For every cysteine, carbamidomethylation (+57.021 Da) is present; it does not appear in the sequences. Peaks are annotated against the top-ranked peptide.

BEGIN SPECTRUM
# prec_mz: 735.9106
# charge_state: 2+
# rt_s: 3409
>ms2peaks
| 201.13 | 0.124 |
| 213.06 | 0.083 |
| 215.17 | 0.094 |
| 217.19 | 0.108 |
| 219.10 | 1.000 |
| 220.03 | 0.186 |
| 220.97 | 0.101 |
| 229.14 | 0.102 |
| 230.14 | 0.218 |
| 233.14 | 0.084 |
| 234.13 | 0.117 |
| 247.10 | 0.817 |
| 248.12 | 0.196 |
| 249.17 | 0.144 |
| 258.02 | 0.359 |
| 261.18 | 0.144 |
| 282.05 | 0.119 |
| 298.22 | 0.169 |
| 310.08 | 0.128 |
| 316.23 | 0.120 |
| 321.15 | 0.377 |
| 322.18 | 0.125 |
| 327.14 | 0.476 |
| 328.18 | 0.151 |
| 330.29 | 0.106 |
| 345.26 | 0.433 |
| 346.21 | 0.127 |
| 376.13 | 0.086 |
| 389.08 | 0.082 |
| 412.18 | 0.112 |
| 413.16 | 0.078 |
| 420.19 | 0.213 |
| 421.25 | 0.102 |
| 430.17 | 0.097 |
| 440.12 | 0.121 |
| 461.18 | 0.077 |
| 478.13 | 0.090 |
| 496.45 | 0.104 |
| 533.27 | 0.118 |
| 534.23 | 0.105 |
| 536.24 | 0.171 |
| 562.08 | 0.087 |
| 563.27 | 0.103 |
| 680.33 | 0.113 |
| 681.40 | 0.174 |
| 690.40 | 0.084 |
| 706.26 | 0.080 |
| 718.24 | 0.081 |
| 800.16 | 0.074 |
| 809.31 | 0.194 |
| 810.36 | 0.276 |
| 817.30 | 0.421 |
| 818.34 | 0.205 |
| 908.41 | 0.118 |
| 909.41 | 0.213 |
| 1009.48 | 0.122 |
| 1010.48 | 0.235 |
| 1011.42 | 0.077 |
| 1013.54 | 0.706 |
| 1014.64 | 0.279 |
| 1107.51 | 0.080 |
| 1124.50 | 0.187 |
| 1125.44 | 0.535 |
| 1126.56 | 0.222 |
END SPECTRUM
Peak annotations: y2 at 261.18 | y3 at 389.08 | y4 at 536.24 | y7 at 817.30 | y9 at 1013.54 | y10 at 1126.56 | b2 at 258.02 | b3 at 345.26 | b3-H2O at 327.14 | b4-H2O at 440.12 | a2 at 230.14 | a4 at 430.17 | y7 13C at 818.34 | y9 13C at 1014.64
Likeliest peptide: WASIPVPAIFQNK
Chance of being right: 99%
Other possibilities: nothing close
Modifications: none | Chemical formula: C71H107N17O17 | Mass error: +2.4 ppm | Bonds covered: 7 of 12 | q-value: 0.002 | Precursor neutral mass: 1469.807 Da | Stretches of unproven order: W1-A2, P5-V6, P7-I9, N12-K13

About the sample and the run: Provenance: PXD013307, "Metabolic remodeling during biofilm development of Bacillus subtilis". The biological material was derived from Bacillus subtilis subsp. subtilis NCIB 3610 = ATCC 6051 = DSM 10. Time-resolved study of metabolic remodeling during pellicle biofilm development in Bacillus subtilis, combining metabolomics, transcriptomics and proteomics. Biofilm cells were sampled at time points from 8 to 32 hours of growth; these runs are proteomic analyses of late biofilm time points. Sample details: strain: NCIB 3610; material: pellicle biofilm cells; time: 32 h. The enzyme used for digestion was trypsin. Fragmentation by HCD. Fragment masses are of low resolution, good to about 0.5 m/z.